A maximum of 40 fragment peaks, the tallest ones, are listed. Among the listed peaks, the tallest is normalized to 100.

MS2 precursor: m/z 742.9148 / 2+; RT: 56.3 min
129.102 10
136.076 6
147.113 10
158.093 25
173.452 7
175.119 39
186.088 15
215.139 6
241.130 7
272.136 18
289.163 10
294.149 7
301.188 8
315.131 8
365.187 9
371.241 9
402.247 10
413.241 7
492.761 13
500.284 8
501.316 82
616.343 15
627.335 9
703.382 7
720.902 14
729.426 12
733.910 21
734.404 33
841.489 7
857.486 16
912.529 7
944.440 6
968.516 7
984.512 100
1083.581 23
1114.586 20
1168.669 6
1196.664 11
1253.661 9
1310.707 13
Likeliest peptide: LTREQQLDVINR
Confidence: very strong
Chemical formula: C62H109N21O21 | Calculated monoisotopic mass: 1483.8107 Da | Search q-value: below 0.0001 | Species: Fusobacterium nucleatum | Measured neutral mass: 1483.815 Da
Peak labels: {"175.119": "y1+ +R", "289.163": "y2+ +N", "402.247": "y3+ +I", "501.316": "y4+ +V", "616.343": "y5+ +D", "729.426": "y6+ +L", "857.486": "y7+ +Q", "1114.586": "y9+ +EQ", "215.139": "b2+ +LT", "371.241": "b3+ +R", "500.284": "b4+ +E", "984.512": "b8+", "492.761": "b8++", "1083.581": "b9+ +V", "1196.664": "b10+ +I", "1310.707": "b11+ +N", "158.093": "y1-NH3+", "272.136": "y2-NH3+", "968.516": "y8-NH3+", "1253.661": "y10-NH3+", "627.335": "y10-NH3++", "1168.669": "a10+", "733.910": "parent-H2O++", "734.404": "parent-NH3++"}

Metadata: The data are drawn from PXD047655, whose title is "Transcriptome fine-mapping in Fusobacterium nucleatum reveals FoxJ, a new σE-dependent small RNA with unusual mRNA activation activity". Taxon: Fusobacterium nucleatum subsp. nucleatum ATCC 23726. The sample: strain: ATCC 23726; material: cells; genome: NZ_CP028109.1. Protease: trypsin. Mass spectrometer: Orbitrap Fusion. Fragmentation method: HCD.